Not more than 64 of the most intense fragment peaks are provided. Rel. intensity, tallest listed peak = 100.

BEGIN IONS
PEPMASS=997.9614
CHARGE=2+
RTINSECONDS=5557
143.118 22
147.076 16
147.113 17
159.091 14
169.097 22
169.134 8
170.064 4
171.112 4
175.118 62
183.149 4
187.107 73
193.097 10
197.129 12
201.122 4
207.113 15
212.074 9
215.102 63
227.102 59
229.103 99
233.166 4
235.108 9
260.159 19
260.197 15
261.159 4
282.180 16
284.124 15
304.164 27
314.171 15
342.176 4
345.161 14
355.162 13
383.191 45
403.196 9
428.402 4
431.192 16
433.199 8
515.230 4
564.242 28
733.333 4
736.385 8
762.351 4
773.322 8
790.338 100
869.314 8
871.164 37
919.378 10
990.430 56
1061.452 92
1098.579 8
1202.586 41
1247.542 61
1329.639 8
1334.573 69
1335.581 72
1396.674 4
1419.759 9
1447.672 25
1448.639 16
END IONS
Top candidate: DVVSFLSWAAEPEMEER [high]
Calculated mass: 1993.9091 Da
Error: -0.4 ppm
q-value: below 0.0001
Species: Arabidopsis thaliana
Neutral mass: 1993.908 Da
Residues whose order the peaks leave open: D1-V2, S4-F5, P12-E13
Fragment ions:
175.12	y1
304.16	y2
433.20	y3
564.24	y4
790.34	y6
919.38	y7
990.43	y8
1061.45	y9
1247.54	y10
1334.57	y11
1447.67	y12
215.10	b2
314.17	b3
773.32	y6-NH3
383.19	b4-H2O
187.11	a2
201.12	internal-LS
207.11	internal-SF-CO
227.10	internal-EP
233.17	internal-FL-CO
235.11	internal-SF
261.16	internal-FL
159.09	imm. W
1335.58	y11 13C

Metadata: The sample originates from Arabidopsis thaliana. Digestion of the proteins employed trypsin. Run on Q Exactive.